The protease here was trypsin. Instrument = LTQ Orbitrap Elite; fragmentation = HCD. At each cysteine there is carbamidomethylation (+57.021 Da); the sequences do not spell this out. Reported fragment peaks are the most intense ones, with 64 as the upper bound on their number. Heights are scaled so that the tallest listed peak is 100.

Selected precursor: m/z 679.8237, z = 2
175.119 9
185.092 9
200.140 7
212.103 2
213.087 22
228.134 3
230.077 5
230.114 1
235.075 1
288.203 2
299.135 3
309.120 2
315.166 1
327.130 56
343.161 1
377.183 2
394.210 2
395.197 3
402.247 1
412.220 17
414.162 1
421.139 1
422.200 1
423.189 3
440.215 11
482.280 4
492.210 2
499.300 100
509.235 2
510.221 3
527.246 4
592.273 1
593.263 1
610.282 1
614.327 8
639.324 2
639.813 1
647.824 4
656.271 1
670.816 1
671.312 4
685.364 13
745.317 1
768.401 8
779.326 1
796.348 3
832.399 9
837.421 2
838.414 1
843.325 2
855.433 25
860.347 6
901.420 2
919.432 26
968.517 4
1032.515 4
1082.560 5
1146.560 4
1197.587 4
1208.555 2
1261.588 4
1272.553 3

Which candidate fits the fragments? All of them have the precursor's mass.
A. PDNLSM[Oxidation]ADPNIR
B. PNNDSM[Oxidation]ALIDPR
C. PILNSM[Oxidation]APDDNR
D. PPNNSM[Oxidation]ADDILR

Pick A, PDNLSM[Oxidation]ADPNIR.

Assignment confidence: 99%
Annotated peaks: y(1) (175.119); a(2) (185.092); int. NL-28 (200.140); int. PN (212.103); b(2) (213.087); int. NL (228.134); int. DN (230.077); int. SM[Oxidation] (235.075); y(2) (288.203); a(3) (299.135); b(3)-18 (309.120); int. NLS (315.166); b(3) (327.130); int. DNL (343.161); y(3) (402.247); a(4) (412.220); int. SM[Oxidation]AD (421.139); b(4)-18 (422.200); b(4)-17 (423.189); b(4) (440.215); y(4) (499.300); b(5)-18 (509.235); b(5)-17 (510.221); b(5) (527.246); b(6)-64 (610.282); y(5) (614.327); precursor-64^2 (647.824); b(6)-18 (656.271); precursor-18^2 (670.816); precursor-17^2 (671.312); y(6) (685.364); b(7) (745.317); y(7)-64 (768.401); b(8)-64 (796.348); y(7) (832.399); b(8)-17 (843.325); y(8)-64 (855.433); b(8) (860.347); y(8)-18 (901.420); y(8) (919.432); y(9)-64 (968.517); y(9) (1032.515); y(10)-64 (1082.560); y(10) (1146.560); y(11)-64 (1197.587); y(11) (1261.588)